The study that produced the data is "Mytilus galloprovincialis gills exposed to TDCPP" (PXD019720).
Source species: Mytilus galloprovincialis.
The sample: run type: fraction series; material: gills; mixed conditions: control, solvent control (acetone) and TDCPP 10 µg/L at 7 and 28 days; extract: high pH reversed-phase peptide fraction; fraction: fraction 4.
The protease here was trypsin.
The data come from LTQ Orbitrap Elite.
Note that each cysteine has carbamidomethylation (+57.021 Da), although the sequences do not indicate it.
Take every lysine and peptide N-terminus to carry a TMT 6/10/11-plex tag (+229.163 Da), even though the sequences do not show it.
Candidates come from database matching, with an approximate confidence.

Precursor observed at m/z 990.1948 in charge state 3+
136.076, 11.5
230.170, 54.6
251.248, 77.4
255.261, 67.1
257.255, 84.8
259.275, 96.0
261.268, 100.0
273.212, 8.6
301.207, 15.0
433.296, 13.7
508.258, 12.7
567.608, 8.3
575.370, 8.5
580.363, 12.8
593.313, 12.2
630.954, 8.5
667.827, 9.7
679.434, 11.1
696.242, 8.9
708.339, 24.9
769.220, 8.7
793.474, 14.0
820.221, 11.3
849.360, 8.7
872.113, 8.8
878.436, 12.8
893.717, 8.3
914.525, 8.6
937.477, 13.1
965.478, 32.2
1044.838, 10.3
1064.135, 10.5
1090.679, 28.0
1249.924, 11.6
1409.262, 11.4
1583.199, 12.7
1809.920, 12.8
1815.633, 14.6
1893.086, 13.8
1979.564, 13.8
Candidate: AYEDLGSPSSIREEDLAINVFGK (90%)
Formula: C126[13C]8H212N30[15N]2O43
Share of listed intensity explained: 29%
Backbone bonds with an ion: 10 of 22
Stretches of unproven order: Y2-E3, L5-G6, P8-D15, L16-I18, G22-K23
Annotation:
230.170,whole tag
965.478,b7
1090.679,y8
708.339,b4
301.207,b1
793.474,y5
433.296,y2
937.477,a7
580.363,y3
878.436,b6
593.313,b3
136.076,imm Y
679.434,y4
273.212,a1